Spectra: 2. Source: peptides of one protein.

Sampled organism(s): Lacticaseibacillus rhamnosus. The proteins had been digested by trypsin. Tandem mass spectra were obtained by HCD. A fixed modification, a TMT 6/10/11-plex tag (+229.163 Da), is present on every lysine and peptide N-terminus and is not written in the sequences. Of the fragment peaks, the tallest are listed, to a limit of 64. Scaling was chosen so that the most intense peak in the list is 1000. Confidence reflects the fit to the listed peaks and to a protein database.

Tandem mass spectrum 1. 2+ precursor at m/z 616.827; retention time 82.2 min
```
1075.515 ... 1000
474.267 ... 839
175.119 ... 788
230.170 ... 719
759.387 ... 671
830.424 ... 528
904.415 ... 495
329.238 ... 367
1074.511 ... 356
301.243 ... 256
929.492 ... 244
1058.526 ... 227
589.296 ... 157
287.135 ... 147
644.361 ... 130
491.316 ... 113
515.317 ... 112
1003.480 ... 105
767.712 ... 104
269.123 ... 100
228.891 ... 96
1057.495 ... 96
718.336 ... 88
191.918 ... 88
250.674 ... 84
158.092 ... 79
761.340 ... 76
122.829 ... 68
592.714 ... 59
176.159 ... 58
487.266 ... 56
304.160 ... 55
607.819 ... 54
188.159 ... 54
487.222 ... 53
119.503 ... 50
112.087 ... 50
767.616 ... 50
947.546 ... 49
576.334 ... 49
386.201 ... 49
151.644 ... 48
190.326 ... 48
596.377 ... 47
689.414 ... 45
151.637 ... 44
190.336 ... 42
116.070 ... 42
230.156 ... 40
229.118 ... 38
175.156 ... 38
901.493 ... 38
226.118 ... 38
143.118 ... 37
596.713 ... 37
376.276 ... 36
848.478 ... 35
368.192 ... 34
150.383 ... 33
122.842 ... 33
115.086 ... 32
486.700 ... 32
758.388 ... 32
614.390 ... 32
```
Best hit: VWEDAVER [very strong, 99%]
Identified fragments:
```
1075.515 ... 1000 n/a
474.267 ... 839 y4
175.119 ... 788 y1
230.170 ... 719 cleaved tag
759.387 ... 671 b4
830.424 ... 528 b5
904.415 ... 495 y7
329.238 ... 367 b1
1074.511 ... 356 n/a
301.243 ... 256 a1
929.492 ... 244 b6
1058.526 ... 227 b7
589.296 ... 157 y5
287.135 ... 147 y2-NH3
644.361 ... 130 b3
491.316 ... 113 n/a
515.317 ... 112 b2
1003.480 ... 105 n/a
767.712 ... 104 n/a
269.123 ... 100 n/a
228.891 ... 96 n/a
1057.495 ... 96 n/a
718.336 ... 88 y6
191.918 ... 88 n/a
250.674 ... 84 n/a
158.092 ... 79 y1-NH3
761.340 ... 76 n/a
122.829 ... 68 n/a
592.714 ... 59 n/a
176.159 ... 58 n/a
487.266 ... 56 n/a
304.160 ... 55 y2
607.819 ... 54 p-H2O 2+
188.159 ... 54 n/a
487.222 ... 53 n/a
119.503 ... 50 n/a
112.087 ... 50 immonium R-NH3
767.616 ... 50 n/a
947.546 ... 49 n/a
576.334 ... 49 n/a
386.201 ... 49 y3-NH3
151.644 ... 48 n/a
190.326 ... 48 n/a
596.377 ... 47 n/a
689.414 ... 45 n/a
151.637 ... 44 n/a
190.336 ... 42 n/a
116.070 ... 42 n/a
230.156 ... 40 n/a
229.118 ... 38 internal VE
175.156 ... 38 n/a
901.493 ... 38 a6
226.118 ... 38 n/a
143.118 ... 37 n/a
596.713 ... 37 n/a
376.276 ... 36 n/a
848.478 ... 35 n/a
368.192 ... 34 n/a
150.383 ... 33 n/a
122.842 ... 33 n/a
115.086 ... 32 n/a
486.700 ... 32 n/a
758.388 ... 32 n/a
614.390 ... 32 n/a
```

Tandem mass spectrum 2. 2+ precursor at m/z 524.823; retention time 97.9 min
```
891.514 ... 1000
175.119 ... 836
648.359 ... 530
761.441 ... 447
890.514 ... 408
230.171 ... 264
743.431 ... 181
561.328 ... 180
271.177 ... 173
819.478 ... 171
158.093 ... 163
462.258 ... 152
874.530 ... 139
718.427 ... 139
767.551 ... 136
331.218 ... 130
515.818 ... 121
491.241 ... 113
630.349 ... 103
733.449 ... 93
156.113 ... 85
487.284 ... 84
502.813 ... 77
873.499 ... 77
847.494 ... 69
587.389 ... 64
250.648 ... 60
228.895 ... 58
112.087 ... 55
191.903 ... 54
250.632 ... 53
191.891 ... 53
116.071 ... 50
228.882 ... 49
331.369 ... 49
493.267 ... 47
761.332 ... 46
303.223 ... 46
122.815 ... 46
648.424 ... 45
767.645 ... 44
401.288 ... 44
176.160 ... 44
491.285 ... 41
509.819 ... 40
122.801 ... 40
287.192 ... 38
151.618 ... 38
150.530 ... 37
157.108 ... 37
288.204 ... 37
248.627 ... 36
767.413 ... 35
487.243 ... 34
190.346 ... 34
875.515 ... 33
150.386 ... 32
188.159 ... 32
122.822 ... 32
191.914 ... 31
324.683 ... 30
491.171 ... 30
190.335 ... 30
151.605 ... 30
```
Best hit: TMVSLLR [very strong, 98%]
Identified fragments:
```
891.514 ... 1000 n/a
175.119 ... 836 y1
648.359 ... 530 b4
761.441 ... 447 b5
890.514 ... 408 n/a
230.171 ... 264 cleaved tag
743.431 ... 181 b5-H2O
561.328 ... 180 b3
271.177 ... 173 y2-NH3
819.478 ... 171 n/a
158.093 ... 163 y1-NH3
462.258 ... 152 b2
874.530 ... 139 b6
718.427 ... 139 y6
767.551 ... 136 n/a
331.218 ... 130 b1
515.818 ... 121 p-H2O 2+
491.241 ... 113 n/a
630.349 ... 103 b4-H2O
733.449 ... 93 a5
156.113 ... 85 n/a
487.284 ... 84 n/a
502.813 ... 77 n/a
873.499 ... 77 n/a
847.494 ... 69 n/a
587.389 ... 64 y5
250.648 ... 60 n/a
228.895 ... 58 n/a
112.087 ... 55 immonium R-NH3
191.903 ... 54 n/a
250.632 ... 53 n/a
191.891 ... 53 n/a
116.071 ... 50 n/a
228.882 ... 49 n/a
331.369 ... 49 n/a
493.267 ... 47 n/a
761.332 ... 46 n/a
303.223 ... 46 a1
122.815 ... 46 n/a
648.424 ... 45 n/a
767.645 ... 44 n/a
401.288 ... 44 y3
176.160 ... 44 n/a
491.285 ... 41 n/a
509.819 ... 40 n/a
122.801 ... 40 n/a
287.192 ... 38 n/a
151.618 ... 38 n/a
150.530 ... 37 n/a
157.108 ... 37 y1-H2O
288.204 ... 37 y2
248.627 ... 36 n/a
767.413 ... 35 n/a
487.243 ... 34 n/a
190.346 ... 34 n/a
875.515 ... 33 n/a
150.386 ... 32 n/a
188.159 ... 32 n/a
122.822 ... 32 n/a
191.914 ... 31 n/a
324.683 ... 30 n/a
491.171 ... 30 n/a
190.335 ... 30 n/a
151.605 ... 30 n/a
```

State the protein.
Chromosome partitioning protein ParB (BWR10_11270, A0A0D6U674).

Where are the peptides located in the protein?
VWEDAVER (30-37), TMVSLLR (51-57).

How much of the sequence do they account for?
15 of the 94 residues, or 16%.